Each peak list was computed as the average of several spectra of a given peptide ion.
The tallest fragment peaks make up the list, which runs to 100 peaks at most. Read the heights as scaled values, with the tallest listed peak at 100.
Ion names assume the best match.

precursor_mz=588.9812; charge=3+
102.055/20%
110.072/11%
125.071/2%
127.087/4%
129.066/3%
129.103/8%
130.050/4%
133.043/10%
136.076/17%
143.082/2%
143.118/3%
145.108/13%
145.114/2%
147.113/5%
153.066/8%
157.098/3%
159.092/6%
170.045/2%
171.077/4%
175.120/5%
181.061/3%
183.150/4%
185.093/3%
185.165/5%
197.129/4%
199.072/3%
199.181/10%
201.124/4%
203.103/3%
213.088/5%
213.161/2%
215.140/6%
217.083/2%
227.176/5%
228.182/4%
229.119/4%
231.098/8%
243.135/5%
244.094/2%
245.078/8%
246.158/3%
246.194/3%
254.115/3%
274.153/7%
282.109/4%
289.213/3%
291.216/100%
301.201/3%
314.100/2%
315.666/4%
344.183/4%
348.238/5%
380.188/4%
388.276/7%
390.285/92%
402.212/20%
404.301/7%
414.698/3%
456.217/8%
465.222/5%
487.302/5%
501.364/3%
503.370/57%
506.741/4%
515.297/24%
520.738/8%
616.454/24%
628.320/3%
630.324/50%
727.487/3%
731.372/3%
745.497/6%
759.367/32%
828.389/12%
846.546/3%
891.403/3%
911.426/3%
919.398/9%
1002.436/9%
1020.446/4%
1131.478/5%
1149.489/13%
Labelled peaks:
| m/z | ion |
|---|---|
| 291.22 | y1 |
| 390.29 | y2 |
| 503.37 | y3 |
| 616.45 | y4 |
| 745.50 | y5 |
| 846.55 | y6 |
| 274.15 | b1 |
| 402.21 | b2 |
| 515.30 | b3 |
| 630.32 | b4 |
| 759.37 | b5 |
| 919.40 | b6 |
| 1020.45 | b7 |
| 1149.49 | b8 |
| 727.49 | y5-H2O |
| 1002.44 | b7-H2O |
| 1131.48 | b8-H2O |
| 246.16 | a1 |
| 487.30 | a3 |
| 731.37 | a5 |
| 891.40 | a6 |
| 185.17 | int(IV-CO) |
| 199.18 | int(II-CO) |
| 201.12 | int(LD-CO) |
| 203.10 | int(TE-CO) |
| 213.09 | int(TE-H2O) |
| 213.16 | int(IV) |
| 215.14 | int(EI-CO) |
| 217.08 | int(DE-CO) |
| 227.18 | int(II) |
| 229.12 | int(LD) |
| 231.10 | int(TE) |
| 243.14 | int(EI) |
| 245.08 | int(DE) |
| 344.18 | int(TEI) |
| 102.06 | E immonium |
| 133.04 | C(cam) immonium |
| 145.11 | intact tag |
Top candidate: [iTRAQ4plex]-EQLDEC[Carbamidomethyl]TEIIVK[iTRAQ4plex] (99%)
Bond coverage: 11 of 11
Protein: Ornithine aminotransferase (OAT, Q6LFH8)
Location: 394-405
Order not shown by the fragments: none

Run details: The origin of the sample is Plasmodium falciparum. The fragmentation method was HCD.